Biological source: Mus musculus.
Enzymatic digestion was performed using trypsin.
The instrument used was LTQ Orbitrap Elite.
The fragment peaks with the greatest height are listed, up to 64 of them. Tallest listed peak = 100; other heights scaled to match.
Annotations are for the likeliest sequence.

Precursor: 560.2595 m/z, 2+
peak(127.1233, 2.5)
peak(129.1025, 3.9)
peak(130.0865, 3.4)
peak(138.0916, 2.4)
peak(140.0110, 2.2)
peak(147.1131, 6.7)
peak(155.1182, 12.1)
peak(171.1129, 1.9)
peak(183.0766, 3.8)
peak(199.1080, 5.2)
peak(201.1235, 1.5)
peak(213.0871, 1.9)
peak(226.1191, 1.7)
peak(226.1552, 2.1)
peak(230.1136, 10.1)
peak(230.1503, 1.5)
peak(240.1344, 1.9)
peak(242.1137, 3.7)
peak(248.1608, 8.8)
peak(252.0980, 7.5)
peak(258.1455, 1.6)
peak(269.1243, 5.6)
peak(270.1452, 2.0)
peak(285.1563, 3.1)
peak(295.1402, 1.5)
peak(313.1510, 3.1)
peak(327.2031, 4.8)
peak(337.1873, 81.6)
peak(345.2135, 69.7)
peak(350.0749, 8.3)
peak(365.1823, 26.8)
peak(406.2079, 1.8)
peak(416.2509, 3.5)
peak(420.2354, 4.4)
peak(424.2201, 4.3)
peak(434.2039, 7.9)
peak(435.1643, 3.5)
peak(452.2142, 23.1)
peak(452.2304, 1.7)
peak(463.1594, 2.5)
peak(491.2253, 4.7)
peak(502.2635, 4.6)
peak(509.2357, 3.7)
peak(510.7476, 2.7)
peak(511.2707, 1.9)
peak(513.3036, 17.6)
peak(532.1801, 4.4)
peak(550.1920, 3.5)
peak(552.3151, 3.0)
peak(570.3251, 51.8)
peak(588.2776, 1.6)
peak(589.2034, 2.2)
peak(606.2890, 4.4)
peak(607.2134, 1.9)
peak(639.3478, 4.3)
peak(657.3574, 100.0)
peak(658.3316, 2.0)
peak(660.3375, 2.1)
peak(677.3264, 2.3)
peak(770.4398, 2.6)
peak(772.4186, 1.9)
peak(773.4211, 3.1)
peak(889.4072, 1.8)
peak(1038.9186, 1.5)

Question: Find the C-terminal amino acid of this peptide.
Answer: Lysine (K)

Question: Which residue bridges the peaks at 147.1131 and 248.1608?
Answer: The gap amounts to 101.0477; the matching residue is threonine (T) at residue mass 101.0477.

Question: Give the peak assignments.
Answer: 129.1025 -> y1-H2O, 130.0865 -> y1-NH3, 147.1131 -> y1, 171.1129 -> internal PT-CO, 183.0766 -> b2, 199.1080 -> internal PT, 201.1235 -> internal IS, 226.1191 -> internal GPA, 230.1503 -> y2-H2O, 240.1344 -> internal ISG-H2O, 242.1137 -> internal SGP, 248.1608 -> y2, 252.0980 -> b3-H3PO4, 258.1455 -> internal ISG, 270.1452 -> internal APT, 313.1510 -> internal SGPA, 327.2031 -> y3-H2O, 345.2135 -> y3, 350.0749 -> b3, 365.1823 -> b4-H3PO4, 416.2509 -> y4, 420.2354 -> y9-H3PO4++, 435.1643 -> a4, 452.2142 -> b5-H3PO4, 463.1594 -> b4, 509.2357 -> b6-H3PO4, 511.2707 -> p-H3PO4++, 513.3036 -> y5, 532.1801 -> b5-H2O, 550.1920 -> b5, 552.3151 -> y6-H2O, 570.3251 -> y6, 589.2034 -> b6-H2O, 606.2890 -> b7-H3PO4, 607.2134 -> b6, 639.3478 -> y7-H2O, 657.3574 -> y7, 677.3264 -> b8-H3PO4, 770.4398 -> y8

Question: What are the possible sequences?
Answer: [Gln->pyro-Glu]-QAS[Phospho]ISGPAPTK (0.99)

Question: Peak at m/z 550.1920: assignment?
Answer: For m/z 550.1920, the assignment is b5: the first 5 residues (QASIS), charge 1+.